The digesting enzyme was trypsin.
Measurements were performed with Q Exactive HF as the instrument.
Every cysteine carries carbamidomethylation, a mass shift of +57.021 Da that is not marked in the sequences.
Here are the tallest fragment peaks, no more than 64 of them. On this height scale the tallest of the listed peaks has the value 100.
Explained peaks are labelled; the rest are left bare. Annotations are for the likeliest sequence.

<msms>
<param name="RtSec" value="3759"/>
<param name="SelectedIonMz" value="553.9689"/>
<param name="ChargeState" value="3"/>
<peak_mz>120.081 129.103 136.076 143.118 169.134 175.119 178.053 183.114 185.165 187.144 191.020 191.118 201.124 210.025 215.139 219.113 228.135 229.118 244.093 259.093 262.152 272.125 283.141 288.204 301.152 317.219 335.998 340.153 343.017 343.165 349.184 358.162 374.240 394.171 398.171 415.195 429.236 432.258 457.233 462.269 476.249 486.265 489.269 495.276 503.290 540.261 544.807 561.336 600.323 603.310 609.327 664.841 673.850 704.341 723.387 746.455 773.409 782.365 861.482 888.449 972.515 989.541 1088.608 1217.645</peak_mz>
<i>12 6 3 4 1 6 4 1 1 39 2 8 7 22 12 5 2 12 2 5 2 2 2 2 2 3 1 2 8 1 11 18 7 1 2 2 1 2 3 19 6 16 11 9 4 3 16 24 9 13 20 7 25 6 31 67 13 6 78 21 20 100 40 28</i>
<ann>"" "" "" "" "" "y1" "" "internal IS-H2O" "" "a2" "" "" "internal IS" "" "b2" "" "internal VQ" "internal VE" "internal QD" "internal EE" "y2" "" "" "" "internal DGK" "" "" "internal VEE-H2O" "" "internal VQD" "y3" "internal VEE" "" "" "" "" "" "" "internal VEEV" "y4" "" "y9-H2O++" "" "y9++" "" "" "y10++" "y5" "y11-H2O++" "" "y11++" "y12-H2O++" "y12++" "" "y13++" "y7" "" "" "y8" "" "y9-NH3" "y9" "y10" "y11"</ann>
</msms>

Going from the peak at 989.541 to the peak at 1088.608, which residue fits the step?
The gap is 99.067, which matches valine (V), residue mass 99.068.

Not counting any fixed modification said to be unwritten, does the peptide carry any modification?
No reportable modification.

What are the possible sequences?
TIVEEVQDGKVISSR [0.99]

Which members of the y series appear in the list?
y1, y2, y3, y4, y5, y7, y8, y9, y10, y11, y12 and y13.